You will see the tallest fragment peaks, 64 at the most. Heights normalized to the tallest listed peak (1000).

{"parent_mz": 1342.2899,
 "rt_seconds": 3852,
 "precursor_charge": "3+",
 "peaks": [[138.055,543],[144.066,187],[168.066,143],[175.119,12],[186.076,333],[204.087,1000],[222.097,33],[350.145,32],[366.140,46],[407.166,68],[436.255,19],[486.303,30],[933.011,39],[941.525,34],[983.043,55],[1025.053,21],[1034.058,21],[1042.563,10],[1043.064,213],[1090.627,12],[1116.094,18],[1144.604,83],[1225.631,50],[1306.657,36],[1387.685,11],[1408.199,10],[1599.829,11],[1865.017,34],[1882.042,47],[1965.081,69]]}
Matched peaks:
175.119  y1
486.303  y4
1090.627  y10
436.255  b1
138.055  HexNAc fragment
144.066  HexNAc fragment
168.066  HexNAc-2H2O
186.076  HexNAc-H2O
204.087  HexNAc
366.140  HexHexNAc
941.525  Y0^2+
1043.064  Y1^2+
1116.094  Y1+Fuc^2+
1144.604  Y2^2+
1225.631  Y3^2+
1306.657  Y4^2+
1387.685  Y5^2+
1882.042  Y0
Suggested sequence: (+304.21)-MIENGSLSFLPTLR, glycosylated (about 2143 Da of glycan, composition uncertain) [highly likely, 90%]

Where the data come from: Organism(s): Homo sapiens. Experimental condition: material: aortic valve leaflet; extract: guanidine HCl extract, glycopeptide enriched (HILIC-Z); multiplexed groups: control valve, noncalcified and calcified regions of diseased valve, pooled reference. Digested with trypsin. Fragment spectra were generated by HCD and measured on Orbitrap Ascend.